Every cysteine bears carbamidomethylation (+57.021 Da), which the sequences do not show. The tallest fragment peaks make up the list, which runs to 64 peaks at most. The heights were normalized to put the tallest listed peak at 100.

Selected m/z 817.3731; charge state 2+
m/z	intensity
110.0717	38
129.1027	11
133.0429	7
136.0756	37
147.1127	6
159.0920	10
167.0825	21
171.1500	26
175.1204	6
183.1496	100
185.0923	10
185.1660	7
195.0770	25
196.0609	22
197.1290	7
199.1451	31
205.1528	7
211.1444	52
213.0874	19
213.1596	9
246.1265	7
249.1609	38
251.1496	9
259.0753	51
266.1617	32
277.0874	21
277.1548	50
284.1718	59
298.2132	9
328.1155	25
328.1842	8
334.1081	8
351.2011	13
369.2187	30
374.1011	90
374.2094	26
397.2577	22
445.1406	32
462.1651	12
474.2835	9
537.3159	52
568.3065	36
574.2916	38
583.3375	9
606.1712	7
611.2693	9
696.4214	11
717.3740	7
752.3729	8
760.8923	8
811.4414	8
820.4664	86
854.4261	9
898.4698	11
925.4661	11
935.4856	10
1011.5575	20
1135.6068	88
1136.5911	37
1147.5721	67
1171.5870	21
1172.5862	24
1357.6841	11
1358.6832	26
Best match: EM(+15.99)DACLSDIWLHK
Assignment confidence: high
Not ruled out: none
Modified residues: oxidation on M2; Chemical formula: C70H108N18O23S2; Monoisotopic mass: 1632.7276 Da; Bonds covered: 10 of 12; Protein match: 3'-5' RNA helicase YTHDC2 (YTHDC2, Q9H6S0); Residues: 468-480; Taxon: Homo sapiens
Ion assignments:
110.0717	38	H immonium
129.1027	11	y1-H2O
133.0429	7	C(cam) immonium
136.0756	37	?
147.1127	6	y1
159.0920	10	W immonium
167.0825	21	?
171.1500	26	?
175.1204	6	?
183.1496	100	?
185.0923	10	?
185.1660	7	?
195.0770	25	?
196.0609	22	?
197.1290	7	?
199.1451	31	?
205.1528	7	?
211.1444	52	?
213.0874	19	b2-CH4SO
213.1596	9	?
246.1265	7	?
249.1609	38	?
251.1496	9	?
259.0753	51	b2-H2O
266.1617	32	y2-H2O
277.0874	21	b2
277.1548	50	?
284.1718	59	y2
298.2132	9	?
328.1155	25	b3-CH4SO
328.1842	8	?
334.1081	8	M(+15.99)DA internal
351.2011	13	?
369.2187	30	?
374.1011	90	b3-H2O
374.2094	26	?
397.2577	22	y3
445.1406	32	b4-H2O
462.1651	12	?
474.2835	9	?
537.3159	52	?
568.3065	36	?
574.2916	38	?
583.3375	9	y4
606.1712	7	?
611.2693	9	?
696.4214	11	y5
717.3740	7	?
752.3729	8	?
760.8923	8	?
811.4414	8	y6
820.4664	86	?
854.4261	9	?
898.4698	11	y7
925.4661	11	?
935.4856	10	?
1011.5575	20	y8
1135.6068	88	?
1136.5911	37	?
1147.5721	67	?
1171.5870	21	y9
1172.5862	24	y9 M+1
1357.6841	11	?
1358.6832	26	?

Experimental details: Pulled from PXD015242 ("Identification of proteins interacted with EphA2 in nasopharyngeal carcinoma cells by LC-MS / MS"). In terms of species, the sample is from Homo sapiens. Recorded for this sample: strain: 5-8F nasopharyngeal carcinoma cell line; material: cell lysate; health: nasopharyngeal carcinoma; extract: anti-EphA2 co-immunoprecipitate, SDS-PAGE in-gel tryptic digest. Protein digestion was performed with trypsin. Spectra were acquired by HCD fragmentation; the instrument was Q Exactive.